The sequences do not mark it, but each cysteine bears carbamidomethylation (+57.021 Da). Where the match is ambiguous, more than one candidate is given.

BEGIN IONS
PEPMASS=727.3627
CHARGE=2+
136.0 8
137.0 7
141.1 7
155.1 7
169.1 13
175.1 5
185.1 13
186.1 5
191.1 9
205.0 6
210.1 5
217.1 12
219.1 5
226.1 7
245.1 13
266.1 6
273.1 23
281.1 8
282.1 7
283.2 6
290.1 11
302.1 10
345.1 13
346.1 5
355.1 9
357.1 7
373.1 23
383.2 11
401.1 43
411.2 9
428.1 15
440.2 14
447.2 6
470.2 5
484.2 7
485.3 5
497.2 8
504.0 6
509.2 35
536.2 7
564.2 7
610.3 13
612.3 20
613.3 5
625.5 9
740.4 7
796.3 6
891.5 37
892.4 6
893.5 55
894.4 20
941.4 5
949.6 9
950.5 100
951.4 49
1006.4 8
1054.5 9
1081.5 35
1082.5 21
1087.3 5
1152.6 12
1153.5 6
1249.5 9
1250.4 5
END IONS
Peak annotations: 185.1 = y1 | 484.2 = y4 | 612.3 = y6 | 796.3 = y8 | 893.5 = y9 | 447.2 = y9^2 | 950.5 = y10 | 1081.5 = y11 | 1152.6 = y12 | 1249.5 = y13 | 625.5 = y13^2 | 205.0 = b2 | 302.1 = b3 | 373.1 = b4 | 355.1 = b4-H2O | 345.1 = a4 | 613.3 = y6 13C | 894.4 = y9 13C | 951.4 = y10 13C | 1082.5 = y11 13C | 1153.5 = y12 13C | 1250.4 = y13 13C
Proposed sequence: M(ox)GPAMGPALGAGIER(+10)
Match confidence: confident
Runners-up: nothing close
Formula: C54[13C]6H102N14[15N]4O19S2 | Monoisotopic mass: 1452.7093 Da | Precursor error: +1.1 ppm | Species: Homo sapiens | Measured neutral mass: 1452.711 Da | Residues the ladder does not order: M1-G2, A8-L9, G10-A11, G12-E14

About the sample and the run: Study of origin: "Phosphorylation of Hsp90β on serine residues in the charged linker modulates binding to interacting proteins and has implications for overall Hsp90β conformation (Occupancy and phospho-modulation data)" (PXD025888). Organism(s): Homo sapiens. Mass spectrometer: Orbitrap Fusion. Expect fragment mass errors of up to 0.5 m/z.